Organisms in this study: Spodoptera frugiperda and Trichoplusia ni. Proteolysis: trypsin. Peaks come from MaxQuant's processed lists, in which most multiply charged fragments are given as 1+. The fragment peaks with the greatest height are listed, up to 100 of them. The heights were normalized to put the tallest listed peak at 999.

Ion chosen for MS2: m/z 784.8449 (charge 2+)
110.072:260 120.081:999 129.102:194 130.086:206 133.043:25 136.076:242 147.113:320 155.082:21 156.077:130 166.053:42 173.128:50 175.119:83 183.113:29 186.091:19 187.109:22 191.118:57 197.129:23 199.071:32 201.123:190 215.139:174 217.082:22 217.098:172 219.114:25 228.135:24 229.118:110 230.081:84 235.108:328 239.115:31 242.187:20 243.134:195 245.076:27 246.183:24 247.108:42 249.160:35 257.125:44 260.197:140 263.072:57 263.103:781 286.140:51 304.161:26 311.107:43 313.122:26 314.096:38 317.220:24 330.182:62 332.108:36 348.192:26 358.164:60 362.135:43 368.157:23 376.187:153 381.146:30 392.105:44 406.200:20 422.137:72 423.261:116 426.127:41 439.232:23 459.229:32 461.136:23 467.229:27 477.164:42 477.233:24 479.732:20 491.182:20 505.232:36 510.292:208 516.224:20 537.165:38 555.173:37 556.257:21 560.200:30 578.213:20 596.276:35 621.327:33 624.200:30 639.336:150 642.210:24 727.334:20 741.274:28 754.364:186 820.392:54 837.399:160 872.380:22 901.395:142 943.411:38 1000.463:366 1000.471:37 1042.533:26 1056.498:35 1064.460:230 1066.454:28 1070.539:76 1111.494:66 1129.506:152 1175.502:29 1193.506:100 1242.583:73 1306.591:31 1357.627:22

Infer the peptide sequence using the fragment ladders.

Charge 2+ and m/z 784.8449 put the neutral mass of the precursor at 1567.675 Da.

The y ladder begins at 19.018 (water plus a proton) and is read from the C-terminus:
y1 147.113: +128.095 = K
y2 260.197: +113.084 = L/I
y3 423.261: +163.064 = Y
y4 510.292: +87.031 = S
y5 639.336: +129.044 = E
y6 754.364: +115.028 = D
y7 901.395: +147.031 = M(+15.99)
y8 1064.460: +163.065 = Y
y9 1193.506: +129.046 = E
y10 1306.591: +113.085 = L/I
From the last y ion up to MH+: 262.09 = a gap (could be D + F, or M + M, in either order)

For the b series, read from the N-terminus and start from a proton (1.007):
b2 263.103: +262.096 = a gap (could be D + F, or M + M, in either order)
b3 376.187: +113.084 = L/I
b4 505.232: +129.045 = E

Together the steps give <gap 262.096>LEYM(+15.99)DESYLK, with each open stretch written as its mass. I and L are not distinguished.

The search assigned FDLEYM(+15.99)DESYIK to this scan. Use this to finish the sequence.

FD accounts for the 262.096 gap (calc. 262.095).
Whole peptide: calculated 1567.675 Da, measured 1567.675.

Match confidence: high, 99%
Peak assignments: 120.081 (imm(F)) | 129.102 (y1-H2O) | 130.086 (y1-NH3) | 136.076 (imm(Y)) | 147.113 (y1) | 199.071 (int ES-H2O) | 201.123 (int DL-CO) | 215.139 (int LE-CO) | 217.082 (int ES) | 229.118 (int DL) | 235.108 (a2) | 242.187 (y2-H2O) | 243.134 (int LE) | 245.076 (int DE) | 260.197 (y2) | 263.072 (int M(+15.99)D) | 263.103 (b2) | 311.107 (int YM(+15.99)) | 314.096 (int DES-H2O) | 332.108 (int DES) | 348.192 (a3) | 358.164 (int DLE) | 376.187 (b3) | 406.200 (int LEY) | 423.261 (y3) | 477.233 (a4) | 505.232 (b4) | 510.292 (y4) | 555.173 (int EYM(+15.99)D) | 621.327 (y5-H2O) | 639.336 (y5) | 754.364 (y6) | 837.399 (y7-CH4SO) | 901.395 (y7) | 1000.463 (y8-CH4SO) | 1064.460 (y8) | 1129.506 (y9-CH4SO) | 1175.502 (y9-H2O) | 1193.506 (y9) | 1242.583 (y10-CH4SO) | 1306.591 (y10)